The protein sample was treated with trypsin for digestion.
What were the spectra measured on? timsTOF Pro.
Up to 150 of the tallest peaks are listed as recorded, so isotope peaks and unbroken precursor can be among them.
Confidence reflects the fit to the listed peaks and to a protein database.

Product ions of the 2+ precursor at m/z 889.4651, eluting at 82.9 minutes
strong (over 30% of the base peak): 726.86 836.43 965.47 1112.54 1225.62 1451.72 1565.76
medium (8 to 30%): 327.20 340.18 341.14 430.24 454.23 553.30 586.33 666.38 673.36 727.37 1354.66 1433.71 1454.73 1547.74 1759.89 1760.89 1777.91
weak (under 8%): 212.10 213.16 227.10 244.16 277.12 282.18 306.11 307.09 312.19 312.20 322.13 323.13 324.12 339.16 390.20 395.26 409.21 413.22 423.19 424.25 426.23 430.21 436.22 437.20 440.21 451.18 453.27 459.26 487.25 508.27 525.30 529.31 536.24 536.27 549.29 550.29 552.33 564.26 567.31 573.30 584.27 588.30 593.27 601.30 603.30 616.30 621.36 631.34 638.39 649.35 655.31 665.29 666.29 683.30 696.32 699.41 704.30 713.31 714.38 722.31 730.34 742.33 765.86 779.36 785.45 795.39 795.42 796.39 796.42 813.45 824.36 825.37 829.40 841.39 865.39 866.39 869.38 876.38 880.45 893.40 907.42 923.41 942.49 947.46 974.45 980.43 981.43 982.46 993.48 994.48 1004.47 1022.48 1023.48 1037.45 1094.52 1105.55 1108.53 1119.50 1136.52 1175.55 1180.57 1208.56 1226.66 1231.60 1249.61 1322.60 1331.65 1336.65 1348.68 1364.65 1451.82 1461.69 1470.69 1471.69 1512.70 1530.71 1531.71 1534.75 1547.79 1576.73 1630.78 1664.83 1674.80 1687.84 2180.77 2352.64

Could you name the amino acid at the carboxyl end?
Residue: lysine (K).

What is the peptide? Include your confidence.
LVNPEIFEYSGVWPK
Chance of being right: 99%

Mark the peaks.
ion	m/z
internal NP	212.10
b2	213.16
internal PE	227.10
y2	244.16
internal FE	277.12
internal NPE-H2O	323.13
b3	327.20
internal PEI	340.18
internal NPE	341.14
y3-NH3	413.22
b4	424.25
internal SGVW	430.21
y3	430.24
internal VNPE	440.21
internal NPEI	454.23
internal PEIF	487.25
a5	525.30
y4	529.31
b5-NH3	536.27
b5	553.30
y5	586.33
internal PEIFE	616.30
a6	638.39
b6-NH3	649.35
b6	666.38
y6	673.36
internal PEIFEY	779.36
a7	785.45
b7	813.45
y7	836.43
prec-H2O 2+	880.45
b8	942.49
y8-H2O	947.46
y8	965.47
y9-H2O	1094.52
b9	1105.55
y9	1112.54
b10-NH3	1175.55
y10	1225.62
b11-H2O	1231.60
b11	1249.61
b12-NH3	1331.65
y11-H2O	1336.65
b12	1348.68
y11	1354.66
y12-H2O	1433.71
y12	1451.72
b13	1534.75
y13-H2O	1547.74
y13	1565.76
y14	1664.83
prec	1777.91

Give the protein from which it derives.
Vitellogenin (vtg1, Q92093, Oncorhynchus mykiss), residues 72 to 86; the same sequence is also encoded elsewhere (other genes: 45).

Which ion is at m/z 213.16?
Ion: b2. m/z: 213.16. Corresponds to the first 2 residues (LV), charge 1+.